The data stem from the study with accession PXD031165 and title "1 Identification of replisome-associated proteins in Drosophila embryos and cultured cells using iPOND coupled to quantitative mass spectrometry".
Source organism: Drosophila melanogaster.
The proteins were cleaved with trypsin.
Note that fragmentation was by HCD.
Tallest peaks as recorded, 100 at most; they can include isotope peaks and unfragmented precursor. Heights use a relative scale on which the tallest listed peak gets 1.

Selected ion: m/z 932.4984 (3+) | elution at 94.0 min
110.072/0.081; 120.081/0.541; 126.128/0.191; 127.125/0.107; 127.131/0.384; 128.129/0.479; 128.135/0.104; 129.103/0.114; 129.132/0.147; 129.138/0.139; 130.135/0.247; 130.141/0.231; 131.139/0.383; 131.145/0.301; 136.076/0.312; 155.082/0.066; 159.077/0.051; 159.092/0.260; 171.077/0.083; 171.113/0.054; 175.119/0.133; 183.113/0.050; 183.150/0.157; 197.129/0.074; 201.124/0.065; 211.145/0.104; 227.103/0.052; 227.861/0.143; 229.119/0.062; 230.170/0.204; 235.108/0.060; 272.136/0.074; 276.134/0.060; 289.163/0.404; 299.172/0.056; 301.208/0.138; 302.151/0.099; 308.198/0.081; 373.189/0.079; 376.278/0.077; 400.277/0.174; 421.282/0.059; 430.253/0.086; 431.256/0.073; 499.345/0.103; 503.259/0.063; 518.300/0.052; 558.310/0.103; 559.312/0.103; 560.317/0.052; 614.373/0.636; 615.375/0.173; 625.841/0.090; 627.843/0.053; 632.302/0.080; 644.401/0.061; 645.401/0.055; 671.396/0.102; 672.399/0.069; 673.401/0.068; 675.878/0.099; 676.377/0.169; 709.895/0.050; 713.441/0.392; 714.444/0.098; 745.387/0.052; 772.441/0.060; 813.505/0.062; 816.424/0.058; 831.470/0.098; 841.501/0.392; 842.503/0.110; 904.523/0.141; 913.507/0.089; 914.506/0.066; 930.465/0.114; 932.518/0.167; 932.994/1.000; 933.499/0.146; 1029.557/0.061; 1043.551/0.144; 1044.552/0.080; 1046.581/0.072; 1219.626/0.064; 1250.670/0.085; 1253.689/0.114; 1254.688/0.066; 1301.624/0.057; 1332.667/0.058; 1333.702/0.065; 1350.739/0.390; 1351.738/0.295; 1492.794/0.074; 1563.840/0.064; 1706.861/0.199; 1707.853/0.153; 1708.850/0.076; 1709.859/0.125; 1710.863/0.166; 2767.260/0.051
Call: (+229.16)-AVVDVQFDDNLPPILNALEVDNR (high)
Modifications: a TMT 6/10/11-plex tag on the N-terminus | Chemical formula: C121[13C]4H200N31[15N]O40 | Theoretical neutral mass: 2794.4704 Da | Precursor error: +1.1 ppm | Explained intensity: 59% | Residues whose order the peaks leave open: F7-N10, P13-I14, V20-D21
Fragment matches: 614.373 b(4); 120.081 imm(F); 128.129 reporter; 289.163 y(2); 713.441 b(5); 841.501 b(6); 1350.739 y(12); 127.131 reporter; 131.139 reporter; 131.145 reporter; 1351.738 y(12) iso1; 130.135 reporter; 130.141 reporter; 230.170 tag ion; 126.128 reporter; 400.277 b(2); 615.375 b(4) iso1; 183.150 LP-CO internal; 129.132 reporter; 1043.551 y(9); 129.138 reporter; 301.208 b(1); 175.119 y(1); 930.465 y(8); 1253.689 y(11); 842.503 b(6) iso1; 127.125 reporter; 128.135 reporter; 211.145 LP internal; 499.345 b(3); 675.878 y(12)^2+; 714.444 b(5) iso1; 308.198 LPP internal; 632.302 y(5); 1044.552 y(9) iso1; 272.136 y(2)-NH3; 1254.688 y(11) iso1; 201.124 EV-CO internal; 503.259 y(4); 813.505 a(6); 229.119 EV internal; 276.134 QF internal; 421.282 LPPI internal; 816.424 y(7); 1332.667 b(10); 299.172 LNA internal; 745.387 y(6)